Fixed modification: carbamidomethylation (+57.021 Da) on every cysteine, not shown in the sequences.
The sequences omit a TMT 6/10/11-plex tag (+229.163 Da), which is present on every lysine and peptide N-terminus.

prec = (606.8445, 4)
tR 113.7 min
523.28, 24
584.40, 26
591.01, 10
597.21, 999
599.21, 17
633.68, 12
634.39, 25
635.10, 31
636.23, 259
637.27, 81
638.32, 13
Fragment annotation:
523.28 → y2
597.21 → y11+++
636.23 → b3
637.27 → b3 isotope
Call: QYDPHKPISYDVFK, 0.90
Modifications: only the fixed ones; Elemental formula: C106[13C]12H177N22[15N]3O29; Mass error: +1.3 ppm; Cleavages seen: 2 of 13; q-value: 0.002; Protein: Diacylglycerol kinase gamma (Dgkg, Q91WG7); Organism: Mus musculus; Neutral mass: 2423.349 Da; Residues whose order the peaks leave open: Q1-D3, P4-V12, F13-K14

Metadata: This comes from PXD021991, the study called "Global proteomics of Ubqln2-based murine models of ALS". Species in the dataset: Homo sapiens and Mus musculus. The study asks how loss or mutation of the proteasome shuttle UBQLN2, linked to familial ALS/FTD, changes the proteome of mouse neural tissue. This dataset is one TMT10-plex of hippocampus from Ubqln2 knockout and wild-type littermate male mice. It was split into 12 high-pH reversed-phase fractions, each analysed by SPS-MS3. Conditions of this sample: material: hippocampus; tmt channels: Ubqln2 knockout and wild type littermates mixed; method: TMT10-plex SPS-MS3, Orbitrap Fusion; fraction: 12. The protease used was trypsin. The peptide ions were fragmented by CID. Expect fragment mass errors of up to 0.5 m/z.